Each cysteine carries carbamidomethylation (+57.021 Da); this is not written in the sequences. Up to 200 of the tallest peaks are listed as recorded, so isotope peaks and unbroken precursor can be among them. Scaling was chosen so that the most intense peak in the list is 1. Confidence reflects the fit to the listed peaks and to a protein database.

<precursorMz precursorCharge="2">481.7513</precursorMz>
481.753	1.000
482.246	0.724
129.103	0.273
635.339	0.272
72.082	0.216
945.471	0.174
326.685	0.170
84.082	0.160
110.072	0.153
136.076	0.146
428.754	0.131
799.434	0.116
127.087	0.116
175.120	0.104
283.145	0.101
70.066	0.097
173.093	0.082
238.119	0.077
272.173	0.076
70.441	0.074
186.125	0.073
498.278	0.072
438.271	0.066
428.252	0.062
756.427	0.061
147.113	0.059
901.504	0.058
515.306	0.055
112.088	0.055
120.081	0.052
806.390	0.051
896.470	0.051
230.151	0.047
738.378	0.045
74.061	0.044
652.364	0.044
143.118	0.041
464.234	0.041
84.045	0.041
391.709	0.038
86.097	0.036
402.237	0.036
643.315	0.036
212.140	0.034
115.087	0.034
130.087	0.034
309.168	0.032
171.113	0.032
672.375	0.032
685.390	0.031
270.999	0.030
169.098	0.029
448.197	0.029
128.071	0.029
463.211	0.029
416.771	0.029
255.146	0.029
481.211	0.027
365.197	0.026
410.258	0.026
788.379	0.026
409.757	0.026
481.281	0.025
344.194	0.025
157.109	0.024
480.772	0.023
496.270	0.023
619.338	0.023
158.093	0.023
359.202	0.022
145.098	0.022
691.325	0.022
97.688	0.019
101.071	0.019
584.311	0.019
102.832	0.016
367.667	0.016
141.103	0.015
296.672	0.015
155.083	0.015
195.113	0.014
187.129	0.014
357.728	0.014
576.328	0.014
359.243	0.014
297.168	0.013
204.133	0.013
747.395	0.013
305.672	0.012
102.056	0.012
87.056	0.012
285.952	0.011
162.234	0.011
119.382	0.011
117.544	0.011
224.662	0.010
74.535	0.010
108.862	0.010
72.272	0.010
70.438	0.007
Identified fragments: 175.12 = y1 | 272.17 = y2 | 515.31 = y4 | 652.36 = y5 | 326.69 = y5^2 | 799.43 = y6 | 448.20 = b3 | 691.33 = b5 | 788.38 = b6 | 157.11 = y1-H2O | 158.09 = y1-NH3 | 255.15 = y2-NH3 | 498.28 = y4-NH3 | 635.34 = y5-NH3 | 391.71 = y6-NH3^2 | 283.15 = a2 | 481.75 = parent^2 | 70.07 = immonium P | 110.07 = immonium H | 112.09 = immonium R-NH3 | 120.08 = immonium F | 136.08 = immonium Y
Assignment: YFHSRPR, probability 95%
Elemental formula: C44H63N15O10
Theoretical neutral mass: 961.4882 Da
Bonds covered: 5 of 6
Precursor neutral mass: 961.488 Da
Order not shown by the fragments: S4-R5

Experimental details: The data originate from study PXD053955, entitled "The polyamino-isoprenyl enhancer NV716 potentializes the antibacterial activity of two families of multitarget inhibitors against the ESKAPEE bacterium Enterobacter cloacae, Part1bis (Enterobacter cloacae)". The analysed material came from Enterobacter cloacae. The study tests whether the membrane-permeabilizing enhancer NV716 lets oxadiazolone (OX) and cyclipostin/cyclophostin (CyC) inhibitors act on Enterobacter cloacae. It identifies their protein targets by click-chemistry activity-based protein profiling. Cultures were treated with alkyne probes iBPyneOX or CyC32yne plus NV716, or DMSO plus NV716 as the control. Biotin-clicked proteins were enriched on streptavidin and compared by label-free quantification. Sample conditions: strain: ATCC 23355; material: cell lysate; extract: streptavidin enrichment of click-labelled proteins. Digestion enzyme: trypsin. Data acquired on Q Exactive Plus. The software merged each recognised isotope cluster into one peak at charge 1.